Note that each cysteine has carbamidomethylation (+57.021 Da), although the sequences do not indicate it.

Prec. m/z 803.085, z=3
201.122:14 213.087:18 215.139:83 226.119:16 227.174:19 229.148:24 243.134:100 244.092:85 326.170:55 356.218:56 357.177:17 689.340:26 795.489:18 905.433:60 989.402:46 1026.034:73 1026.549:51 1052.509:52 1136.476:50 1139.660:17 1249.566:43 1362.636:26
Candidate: QDLPQAMNAAEVTDKLGLHSLR - about even
Peaks accounted for: 795.49 y7+ | 1139.66 y10+ | 1026.03 y19++ | 244.09 b2+ | 357.18 b3+ | 326.17 internal DLP

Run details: The sample was sourced from Caenorhabditis elegans. The study asks how C. elegans encodes a learned salt concentration, and seeks neuronal targets of the kinase PKC-1. Neuron-specific proteins were biotinylated by pan-neuronal TurboID and enriched with streptavidin. Total and phosphopeptide profiles were then compared between pkc-1 loss-of-function mutants and worms expressing gain-of-function pkc-1 pan-neuronally, in triplicate. Conditions of this sample: material: whole animals, neuronal proteins labelled by TurboID; genotype: pan-neuronal pkc-1(A160E) gain of function; pan-neuronal TurboID; time: young adult; extract: streptavidin-enriched proteins, total peptides. The digest was prepared with trypsin. MS instrument: Q Exactive HF | fragmentation: HCD.